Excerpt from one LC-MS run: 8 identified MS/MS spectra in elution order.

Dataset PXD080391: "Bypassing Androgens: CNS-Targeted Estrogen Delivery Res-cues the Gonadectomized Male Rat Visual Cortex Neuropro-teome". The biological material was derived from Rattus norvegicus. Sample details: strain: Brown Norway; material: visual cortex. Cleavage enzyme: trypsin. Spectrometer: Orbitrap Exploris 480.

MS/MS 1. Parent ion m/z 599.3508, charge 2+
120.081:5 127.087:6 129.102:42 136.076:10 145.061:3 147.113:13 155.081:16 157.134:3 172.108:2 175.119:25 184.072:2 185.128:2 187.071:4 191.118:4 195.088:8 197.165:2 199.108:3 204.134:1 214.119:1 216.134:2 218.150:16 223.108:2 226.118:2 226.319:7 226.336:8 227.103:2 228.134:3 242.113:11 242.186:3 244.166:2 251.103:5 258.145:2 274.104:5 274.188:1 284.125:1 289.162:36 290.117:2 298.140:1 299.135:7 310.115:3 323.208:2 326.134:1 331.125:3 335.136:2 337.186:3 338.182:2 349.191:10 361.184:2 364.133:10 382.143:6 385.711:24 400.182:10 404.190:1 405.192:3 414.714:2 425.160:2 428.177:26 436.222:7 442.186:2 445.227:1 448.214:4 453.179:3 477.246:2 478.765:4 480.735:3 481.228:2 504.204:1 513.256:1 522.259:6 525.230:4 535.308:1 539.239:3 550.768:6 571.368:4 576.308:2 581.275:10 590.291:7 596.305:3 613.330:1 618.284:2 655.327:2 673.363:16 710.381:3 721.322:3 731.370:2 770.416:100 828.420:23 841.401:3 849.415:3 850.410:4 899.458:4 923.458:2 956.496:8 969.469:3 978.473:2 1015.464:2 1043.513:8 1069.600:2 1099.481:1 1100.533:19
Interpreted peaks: 175.119 y1 +R, 618.284 y5, 731.370 y6 +L, 828.420 y7 +P, 414.714 y7(2+), 478.765 y8(2+) +K, 1069.600 y9 +L, 535.308 y9(2+), 242.186 b2 +KL
Interpretation: KLKPLGEQER
Reliability: good, 90%

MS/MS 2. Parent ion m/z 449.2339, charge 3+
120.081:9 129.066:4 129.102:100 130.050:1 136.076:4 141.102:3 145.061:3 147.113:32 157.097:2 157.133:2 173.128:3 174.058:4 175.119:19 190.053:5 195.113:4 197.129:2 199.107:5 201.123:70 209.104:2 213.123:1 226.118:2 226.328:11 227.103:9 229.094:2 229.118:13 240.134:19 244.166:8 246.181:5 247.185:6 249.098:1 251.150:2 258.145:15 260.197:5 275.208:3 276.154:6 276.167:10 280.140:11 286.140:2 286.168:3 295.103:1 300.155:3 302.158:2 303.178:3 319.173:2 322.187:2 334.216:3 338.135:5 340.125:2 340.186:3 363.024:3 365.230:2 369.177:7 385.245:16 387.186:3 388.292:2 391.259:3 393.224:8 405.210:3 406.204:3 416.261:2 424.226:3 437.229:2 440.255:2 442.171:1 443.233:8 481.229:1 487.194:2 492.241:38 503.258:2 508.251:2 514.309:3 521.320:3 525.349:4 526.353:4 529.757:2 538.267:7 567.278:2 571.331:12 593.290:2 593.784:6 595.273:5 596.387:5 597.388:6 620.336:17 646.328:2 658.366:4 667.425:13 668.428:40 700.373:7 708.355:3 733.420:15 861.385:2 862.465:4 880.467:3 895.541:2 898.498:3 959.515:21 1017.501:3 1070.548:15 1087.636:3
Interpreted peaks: 175.119 y1 +R, 276.167 y2 +T, 405.210 y3 +E, 492.241 y4 +S, 620.336 y5 +K, 733.420 y6 +L, 862.465 y7 +E, 959.515 y8 +P, 258.145 b2 +EK, 387.186 b3 +E, 302.158 y5-NH3(2+), 240.134 b2-H2O, 369.177 b3-H2O, 595.273 b5-H2O, 708.355 b6-H2O, 443.233 p-H2O(3+), 340.186 internal PEL
Interpretation: EKEPELKSETR
Reliability: good, 90%
Further peaks fit a co-eluting peptide: DIAAHIKK/2 at m/z 448.27, with 147.113 y1, 229.118 b2, 275.208 y2, 300.155 b3, 388.292 y3, 508.251 b5, 525.349 y4, 596.387 y5, 667.425 y6

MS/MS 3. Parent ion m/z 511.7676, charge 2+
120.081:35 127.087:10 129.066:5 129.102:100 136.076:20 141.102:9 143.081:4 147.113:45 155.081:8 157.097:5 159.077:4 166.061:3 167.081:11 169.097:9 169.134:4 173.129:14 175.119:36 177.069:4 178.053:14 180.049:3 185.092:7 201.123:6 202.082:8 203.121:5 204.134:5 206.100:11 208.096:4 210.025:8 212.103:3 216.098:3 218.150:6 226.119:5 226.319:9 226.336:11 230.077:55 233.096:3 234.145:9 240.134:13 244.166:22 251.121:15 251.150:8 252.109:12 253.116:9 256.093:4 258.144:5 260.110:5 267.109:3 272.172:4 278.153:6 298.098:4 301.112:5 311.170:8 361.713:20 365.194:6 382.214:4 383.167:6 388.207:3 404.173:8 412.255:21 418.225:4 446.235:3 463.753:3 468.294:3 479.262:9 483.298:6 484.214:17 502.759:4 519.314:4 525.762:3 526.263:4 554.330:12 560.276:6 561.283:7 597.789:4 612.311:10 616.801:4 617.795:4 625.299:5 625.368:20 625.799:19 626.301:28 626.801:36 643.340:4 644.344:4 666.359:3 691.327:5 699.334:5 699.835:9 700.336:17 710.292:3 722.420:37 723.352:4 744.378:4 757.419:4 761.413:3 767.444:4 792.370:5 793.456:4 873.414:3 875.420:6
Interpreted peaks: 147.113 y1 +K, 244.166 y2 +P, 412.255 y4 +PA, 483.298 y5 +A, 554.330 y6 +A, 625.368 y7 +A, 722.420 y8 +P, 361.713 y8(2+), 793.456 y9 +A, 230.077 b2 +DN, 301.112 b3 +A, 129.102 y1-H2O, 202.082 a2, 502.759 p-H2O(2+), 240.134 internal APA, 311.170 internal APAA, 479.262 internal PAAAPA
Interpretation: DNAPAAAPAPK
Reliability: firm, 99%

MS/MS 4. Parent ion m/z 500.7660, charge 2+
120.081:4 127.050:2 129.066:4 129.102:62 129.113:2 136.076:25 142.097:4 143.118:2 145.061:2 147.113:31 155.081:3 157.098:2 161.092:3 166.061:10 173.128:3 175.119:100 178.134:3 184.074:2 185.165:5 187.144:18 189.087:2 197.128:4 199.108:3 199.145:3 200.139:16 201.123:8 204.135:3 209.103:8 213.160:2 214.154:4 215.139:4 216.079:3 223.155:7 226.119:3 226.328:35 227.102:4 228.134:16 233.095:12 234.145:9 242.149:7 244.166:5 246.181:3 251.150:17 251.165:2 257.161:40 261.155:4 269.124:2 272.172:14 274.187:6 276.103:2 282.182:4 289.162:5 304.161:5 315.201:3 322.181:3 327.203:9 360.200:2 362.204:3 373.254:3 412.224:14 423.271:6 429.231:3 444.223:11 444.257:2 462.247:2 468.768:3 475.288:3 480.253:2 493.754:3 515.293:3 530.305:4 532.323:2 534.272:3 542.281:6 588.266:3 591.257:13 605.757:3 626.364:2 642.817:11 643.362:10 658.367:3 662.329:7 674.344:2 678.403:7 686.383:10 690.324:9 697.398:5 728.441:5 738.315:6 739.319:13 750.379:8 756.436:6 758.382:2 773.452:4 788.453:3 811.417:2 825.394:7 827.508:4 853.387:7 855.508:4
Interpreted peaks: 147.113 y1 +K, 234.145 y2 +S, 362.204 y3 +Q, 475.288 y4 +L, 750.379 y6 +M[Oxidation]Q, 444.223 y7(2+) +H, 251.150 b2 +LH, 129.102 y1-H2O, 686.383 y6-CH4SO, 412.224 y7-CH4SO(2+), 462.247 b4-CH4SO, 223.155 a2, 468.768 p-CH4SO(2+)
Interpretation: LHM[Oxidation]QLQSK
Reliability: good, 90%
Further peaks fit a co-eluting peptide: RSTVAQLVK/2 at m/z 501.31, with 246.181 y2, 444.257 b4, 515.293 b5, 756.436 b7, 855.508 b8

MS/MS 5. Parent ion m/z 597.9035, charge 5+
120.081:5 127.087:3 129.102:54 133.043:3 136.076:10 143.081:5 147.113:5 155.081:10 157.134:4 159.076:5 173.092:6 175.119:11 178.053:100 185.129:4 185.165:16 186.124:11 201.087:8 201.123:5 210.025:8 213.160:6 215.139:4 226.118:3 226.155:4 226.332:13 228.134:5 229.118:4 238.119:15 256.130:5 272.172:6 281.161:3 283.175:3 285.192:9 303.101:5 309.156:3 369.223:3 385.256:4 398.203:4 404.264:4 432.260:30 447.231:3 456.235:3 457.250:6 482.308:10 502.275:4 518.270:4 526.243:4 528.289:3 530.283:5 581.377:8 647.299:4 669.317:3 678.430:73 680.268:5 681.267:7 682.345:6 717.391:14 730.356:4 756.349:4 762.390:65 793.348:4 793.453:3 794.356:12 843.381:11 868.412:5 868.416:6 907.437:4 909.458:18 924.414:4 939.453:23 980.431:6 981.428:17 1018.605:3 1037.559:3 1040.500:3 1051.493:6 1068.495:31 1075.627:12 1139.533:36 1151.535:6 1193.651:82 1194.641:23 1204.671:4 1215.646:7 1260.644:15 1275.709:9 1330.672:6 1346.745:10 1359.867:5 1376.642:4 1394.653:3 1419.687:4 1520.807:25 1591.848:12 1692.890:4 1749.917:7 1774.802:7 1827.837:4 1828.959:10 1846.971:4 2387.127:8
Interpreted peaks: 175.119 y1 +R, 272.172 y2 +P, 385.256 y3 +L, 581.377 y5 +PV, 678.430 y6 +P, 793.453 y7 +D, 1018.605 y9 +PK, 1075.627 y10 +G, 1204.671 y11 +E, 1275.709 y12 +A, 1346.745 y13 +A, 717.391 y14(2+) +S, 1520.807 y15 +S, 1591.848 y16 +A, 1692.890 y17 +T, 1749.917 y18 +G, 1846.971 y19 +P, 868.416 b8, 939.453 b9 +A, 1068.495 b10 +E, 1139.533 b11 +A, 1394.653 b14 +PGT, 1828.959 y19-H2O, 526.243 b10-NH3(2+), 1376.642 b14-H2O, 2387.127 b25-H2O, 1040.500 a10, 226.118 internal APG, 238.119 internal PGT-H2O, 256.130 internal PGT, 283.175 internal GPK, 398.203 internal GPKD
Interpretation: KVTHGSEEAEAPGTASSAAEGPKDPPVLPR
Reliability: firm, 99%
Further peaks fit a co-eluting peptide: VGKFPFAANSR/2 at m/z 597.32, with 285.192 b3, 432.260 b4, 447.231 y4, 518.270 y5, 762.390 y7, 909.458 y8, 1037.559 y9

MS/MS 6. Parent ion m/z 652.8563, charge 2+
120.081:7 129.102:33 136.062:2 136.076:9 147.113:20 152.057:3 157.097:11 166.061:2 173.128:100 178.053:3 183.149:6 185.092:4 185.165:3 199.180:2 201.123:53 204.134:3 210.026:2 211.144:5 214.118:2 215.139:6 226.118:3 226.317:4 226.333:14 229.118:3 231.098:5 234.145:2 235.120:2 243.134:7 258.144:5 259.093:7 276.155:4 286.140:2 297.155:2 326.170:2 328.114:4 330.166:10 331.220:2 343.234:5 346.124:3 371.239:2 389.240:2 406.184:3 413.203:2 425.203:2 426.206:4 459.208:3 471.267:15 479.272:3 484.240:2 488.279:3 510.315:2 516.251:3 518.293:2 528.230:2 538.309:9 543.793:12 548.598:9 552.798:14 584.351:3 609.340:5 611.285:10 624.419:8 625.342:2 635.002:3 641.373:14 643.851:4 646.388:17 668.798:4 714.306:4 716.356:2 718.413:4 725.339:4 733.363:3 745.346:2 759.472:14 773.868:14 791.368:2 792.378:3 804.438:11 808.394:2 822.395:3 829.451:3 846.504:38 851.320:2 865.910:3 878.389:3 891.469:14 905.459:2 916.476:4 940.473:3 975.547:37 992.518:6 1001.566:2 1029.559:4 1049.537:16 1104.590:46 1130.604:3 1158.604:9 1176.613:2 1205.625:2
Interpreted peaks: 147.113 y1 +K, 276.155 y2 +E, 389.240 y3 +L, 646.388 y5 +TR, 759.472 y6 +I, 846.504 y7 +S, 975.547 y8 +E, 488.279 y8(2+), 1104.590 y9 +E, 552.798 y9(2+), 609.340 y10(2+) +L, 201.123 b2 +SL, 330.166 b3 +E, 459.208 b4 +E, 916.476 b8, 1029.559 b9 +L, 1158.604 b10 +E, 129.102 y1-H2O, 258.144 y2-H2O, 479.272 y8-H2O(2+), 543.793 y9-H2O(2+), 528.230 b5-H2O, 173.128 a2, 1001.566 a9, 1130.604 a10, 643.851 p-H2O(2+), 215.139 internal IT, 231.098 internal EE-CO, 243.134 internal LE, 259.093 internal EE, 328.114 internal EES-H2O, 346.124 internal EES, 371.239 internal ITR
Interpretation: SLEESITRLEK
Reliability: firm, 99%

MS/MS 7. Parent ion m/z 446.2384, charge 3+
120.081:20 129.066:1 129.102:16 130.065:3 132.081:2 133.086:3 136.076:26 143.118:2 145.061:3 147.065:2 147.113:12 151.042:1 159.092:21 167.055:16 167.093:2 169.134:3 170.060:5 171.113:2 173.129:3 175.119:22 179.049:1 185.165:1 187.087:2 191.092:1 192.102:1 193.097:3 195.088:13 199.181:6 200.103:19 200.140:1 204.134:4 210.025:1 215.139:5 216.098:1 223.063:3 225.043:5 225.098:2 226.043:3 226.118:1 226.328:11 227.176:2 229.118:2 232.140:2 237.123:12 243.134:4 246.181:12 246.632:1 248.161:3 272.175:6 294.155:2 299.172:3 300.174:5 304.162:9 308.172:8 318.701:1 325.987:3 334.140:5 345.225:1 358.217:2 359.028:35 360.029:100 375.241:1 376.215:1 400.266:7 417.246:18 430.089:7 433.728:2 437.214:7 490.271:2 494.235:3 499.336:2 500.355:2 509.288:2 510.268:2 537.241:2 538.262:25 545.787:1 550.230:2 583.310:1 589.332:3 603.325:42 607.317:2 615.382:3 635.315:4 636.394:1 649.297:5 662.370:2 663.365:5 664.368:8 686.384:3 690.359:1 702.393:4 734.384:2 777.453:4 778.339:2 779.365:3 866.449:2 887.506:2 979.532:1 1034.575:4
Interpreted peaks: 175.119 y1 +R, 304.162 y2 +E, 417.246 y3 +I, 603.325 y4 +W, 702.393 y5 +V, 195.088 b2 +GH, 308.172 b3 +L, 437.214 b4 +E, 538.262 b5 +T, 635.315 b6 +P, 734.384 b7 +V, 167.093 a2, 510.268 a5, 607.317 a6, 159.092 W immonium
Interpretation: GHLETPVWIER
Reliability: firm, 99%

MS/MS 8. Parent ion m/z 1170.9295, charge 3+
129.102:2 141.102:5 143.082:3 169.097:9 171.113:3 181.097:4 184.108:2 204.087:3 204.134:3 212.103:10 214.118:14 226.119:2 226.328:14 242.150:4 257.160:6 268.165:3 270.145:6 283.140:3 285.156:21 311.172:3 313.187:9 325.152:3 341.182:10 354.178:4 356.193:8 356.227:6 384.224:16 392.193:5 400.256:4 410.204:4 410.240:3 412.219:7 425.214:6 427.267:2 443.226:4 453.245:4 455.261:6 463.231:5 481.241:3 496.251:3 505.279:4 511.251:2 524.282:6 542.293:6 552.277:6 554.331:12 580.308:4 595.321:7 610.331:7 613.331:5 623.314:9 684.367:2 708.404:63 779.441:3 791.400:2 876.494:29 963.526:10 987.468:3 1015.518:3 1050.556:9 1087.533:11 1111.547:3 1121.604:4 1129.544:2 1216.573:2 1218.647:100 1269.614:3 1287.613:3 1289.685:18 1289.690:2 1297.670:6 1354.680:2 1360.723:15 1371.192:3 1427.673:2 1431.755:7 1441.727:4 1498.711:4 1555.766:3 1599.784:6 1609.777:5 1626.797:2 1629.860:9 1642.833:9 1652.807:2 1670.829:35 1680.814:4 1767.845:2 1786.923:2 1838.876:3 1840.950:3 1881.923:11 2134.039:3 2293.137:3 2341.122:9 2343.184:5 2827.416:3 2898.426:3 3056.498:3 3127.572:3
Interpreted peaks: 204.134 y2 +GK, 400.256 y4 +PV, 554.331 y6 +PG, 708.404 y8 +PG, 779.441 y9 +A, 876.494 y10 +P, 963.526 y11 +S, 1050.556 y12 +S, 1121.604 y13 +A, 1218.647 y14 +P, 1289.685 y15 +A, 1360.723 y16 +A, 1431.755 y17 +A, 1629.860 y19 +PT, 1840.950 y21 +PN, 2827.416 y31, 3056.498 y34 +SAA, 3127.572 y35 +A, 143.082 b2 +AA, 214.118 b3 +A, 285.156 b4 +A, 384.224 b5 +V, 455.261 b6 +A, 542.293 b7 +S, 613.331 b8 +A, 684.367 b9 +A, 1087.533 b12 +SC[Carbamidomethyl]R, 1297.670 b14 +PL, 1354.680 b15 +G, 1441.727 b16 +S, 1599.784 b18 +GT, 1670.829 b19 +A, 1881.923 b21 +PN, 1111.547 b25(2+), 2293.137 b26 +A, 129.102 y1-H2O, 1555.766 y35-NH3(2+), 524.282 b7-H2O, 595.321 b8-H2O, 791.400 b18-H2O(2+), 1652.807 b19-H2O, 2134.039 b24-NH3, 257.160 a4, 356.227 a5, 427.267 a6, 1642.833 a19, 141.102 internal AP-CO, 169.097 internal AP, 171.113 internal AV, 184.108 internal PN-CO, 212.103 internal PN, 226.119 internal APG, 242.150 internal AAV, 268.165 internal PLG, 270.145 internal TAP, 283.140 internal APN, 311.172 internal AAAP, 313.187 internal AAAV, 341.182 internal PTAA, 410.204 internal PNPT, 412.219 internal PLGSG, 481.241 internal PNPTA, 505.279 internal PGPGPV, 511.251 internal PASSPA, 552.277 internal PNPTAA
Interpretation: AAAAVASAASC[Carbamidomethyl]RPLGSGTAPNPTAAAPASSPAPGPGPVGK
Reliability: firm, 99%